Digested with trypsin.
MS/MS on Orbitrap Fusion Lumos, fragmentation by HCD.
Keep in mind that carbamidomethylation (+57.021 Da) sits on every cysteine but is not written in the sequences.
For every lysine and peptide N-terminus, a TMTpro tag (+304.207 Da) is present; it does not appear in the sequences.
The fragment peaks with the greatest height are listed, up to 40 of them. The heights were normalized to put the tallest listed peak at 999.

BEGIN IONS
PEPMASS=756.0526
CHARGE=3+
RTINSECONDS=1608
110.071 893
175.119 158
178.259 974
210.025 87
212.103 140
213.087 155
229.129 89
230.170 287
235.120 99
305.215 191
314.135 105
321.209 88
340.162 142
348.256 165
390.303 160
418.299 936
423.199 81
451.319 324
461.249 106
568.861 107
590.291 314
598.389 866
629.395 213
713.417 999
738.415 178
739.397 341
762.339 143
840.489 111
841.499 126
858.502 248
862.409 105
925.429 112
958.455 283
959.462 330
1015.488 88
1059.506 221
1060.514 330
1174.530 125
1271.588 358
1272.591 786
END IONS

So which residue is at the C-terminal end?
R, that is, arginine.

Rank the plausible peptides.
#1 LPNQTHPDTPVGDESQAR - confident

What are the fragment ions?
  110.071 imm H
  175.119 y1
  229.129 y2-NH3
  305.215 tag ion
  314.135 internal PDT
  340.162 internal PNQ
  390.303 a1
  418.299 b1
  461.249 y4
  590.291 y5
  629.395 b3
  762.339 y7
  840.489 b5-H2O
  858.502 b5
  958.455 y9
  959.462 y9 isotope
  1059.506 y10
  1174.530 y11
  1271.588 y12

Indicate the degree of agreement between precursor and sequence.
Referenced to the computed m/z of 756.0510, the error is +2.2 ppm.

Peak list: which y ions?
y1, y4, y5, y7, y9, y10, y11 and y12.

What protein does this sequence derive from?
Serine--tRNA ligase, mitochondrial (Sars2, Q9JJL8), residues 170 to 187.

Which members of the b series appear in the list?
b1, b3 and b5.